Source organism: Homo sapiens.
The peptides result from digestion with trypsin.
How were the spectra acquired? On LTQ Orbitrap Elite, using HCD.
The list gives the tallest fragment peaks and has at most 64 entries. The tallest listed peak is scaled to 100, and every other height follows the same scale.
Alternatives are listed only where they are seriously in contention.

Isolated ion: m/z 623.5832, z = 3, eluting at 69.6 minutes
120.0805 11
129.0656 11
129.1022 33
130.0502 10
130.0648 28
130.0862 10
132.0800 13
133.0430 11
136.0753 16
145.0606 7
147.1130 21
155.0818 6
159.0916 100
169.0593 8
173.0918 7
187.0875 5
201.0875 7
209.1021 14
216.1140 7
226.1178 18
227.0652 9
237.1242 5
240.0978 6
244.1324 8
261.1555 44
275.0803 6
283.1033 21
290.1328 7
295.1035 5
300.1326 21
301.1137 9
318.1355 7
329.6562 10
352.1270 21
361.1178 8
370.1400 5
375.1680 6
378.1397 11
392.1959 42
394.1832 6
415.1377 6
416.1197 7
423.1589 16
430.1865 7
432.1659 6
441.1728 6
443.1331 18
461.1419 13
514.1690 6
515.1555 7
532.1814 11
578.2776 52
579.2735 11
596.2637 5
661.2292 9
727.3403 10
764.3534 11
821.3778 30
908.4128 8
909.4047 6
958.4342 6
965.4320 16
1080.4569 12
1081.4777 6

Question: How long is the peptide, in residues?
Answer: 16 amino acid residues.

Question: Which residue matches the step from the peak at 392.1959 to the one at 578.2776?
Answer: With a residue mass of 186.0793, tryptophan (W) matches the gap of 186.0817.

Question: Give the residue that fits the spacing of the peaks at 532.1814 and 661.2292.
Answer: The gap amounts to 129.0478; the matching residue is glutamate (E) at residue mass 129.0426.

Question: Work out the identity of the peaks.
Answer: 147.1130 y1, 261.1555 y2, 392.1959 y3, 578.2776 y4, 764.3534 y5, 821.3778 y6, 908.4128 y7, 965.4320 y8, 1080.4569 y9, 301.1137 b3, 461.1419 b4, 532.1814 b5, 661.2292 b6, 129.1022 y1-18, 130.0862 y1-17, 244.1324 y2-17, 375.1680 y3-17, 169.0593 b2-18, 283.1033 b3-18, 443.1331 b4-18, 514.1690 b5-18, 515.1555 b5-17, 145.0606 int. GS, 173.0918 int. AE-28, 201.0875 int. AE, 275.0803 int. NC(+57.02), 361.1178 int. C(+57.02)AE, 430.1865 int. GWW, 133.0430 imm(C(cam)), 159.0916 imm(W)

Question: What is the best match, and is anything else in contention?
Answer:
1. EGNC(+57.02)AEQDGSGWWMNK	99%

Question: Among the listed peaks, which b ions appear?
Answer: b3, b4, b5 and b6.

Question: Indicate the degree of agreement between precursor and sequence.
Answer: By calculation the m/z is 623.5824, which means an error of +1.3 ppm.

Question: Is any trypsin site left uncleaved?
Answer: It has none.

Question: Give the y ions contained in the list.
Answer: y1, y2, y3, y4, y5, y6, y7, y8 and y9.